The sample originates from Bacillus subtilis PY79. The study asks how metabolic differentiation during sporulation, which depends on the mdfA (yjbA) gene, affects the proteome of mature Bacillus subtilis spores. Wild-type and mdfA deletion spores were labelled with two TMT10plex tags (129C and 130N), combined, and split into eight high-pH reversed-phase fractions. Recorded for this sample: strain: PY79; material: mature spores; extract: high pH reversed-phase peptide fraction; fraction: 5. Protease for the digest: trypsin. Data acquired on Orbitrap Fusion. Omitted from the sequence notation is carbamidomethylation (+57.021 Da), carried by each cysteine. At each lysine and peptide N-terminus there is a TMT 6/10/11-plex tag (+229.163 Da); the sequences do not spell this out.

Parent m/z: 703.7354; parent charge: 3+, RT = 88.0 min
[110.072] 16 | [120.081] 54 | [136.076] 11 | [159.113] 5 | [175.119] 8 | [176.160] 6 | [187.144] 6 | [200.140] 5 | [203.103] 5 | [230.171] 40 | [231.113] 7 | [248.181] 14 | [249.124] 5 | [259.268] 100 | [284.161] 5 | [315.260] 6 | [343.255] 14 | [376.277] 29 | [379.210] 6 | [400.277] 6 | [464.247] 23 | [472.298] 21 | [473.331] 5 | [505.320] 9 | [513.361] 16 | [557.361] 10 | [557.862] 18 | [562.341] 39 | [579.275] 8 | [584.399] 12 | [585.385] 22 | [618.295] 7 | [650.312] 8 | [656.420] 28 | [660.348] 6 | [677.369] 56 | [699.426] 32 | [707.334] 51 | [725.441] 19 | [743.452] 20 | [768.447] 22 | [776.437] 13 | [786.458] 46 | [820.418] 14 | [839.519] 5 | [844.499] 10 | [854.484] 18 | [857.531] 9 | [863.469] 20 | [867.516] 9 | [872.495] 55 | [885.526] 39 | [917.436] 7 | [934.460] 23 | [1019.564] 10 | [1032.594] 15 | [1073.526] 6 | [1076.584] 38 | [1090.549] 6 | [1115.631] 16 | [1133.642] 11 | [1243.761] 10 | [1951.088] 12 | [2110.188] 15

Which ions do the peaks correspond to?
120.08 (immonium F) | 230.17 (whole tag) | 315.26 (a1) | 343.26 (b1) | 376.28 (y1) | 400.28 (b2) | 505.32 (y2) | 513.36 (b3) | 562.34 (y3) | 584.40 (b4) | 660.35 (y4-17) | 677.37 (y4) | 699.43 (b5) | 768.45 (b6-18) | 776.44 (y5) | 786.46 (b6) | 857.53 (a7) | 863.47 (y6) | 867.52 (b7-18) | 885.53 (b7) | 1032.59 (b8) | 1115.63 (b9-18) | 1133.64 (b9)

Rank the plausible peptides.
IGIADSVFTISVN[Deamidated]GEK [99%]

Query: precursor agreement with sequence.
Error +3.5 ppm vs. calculated m/z 703.7330.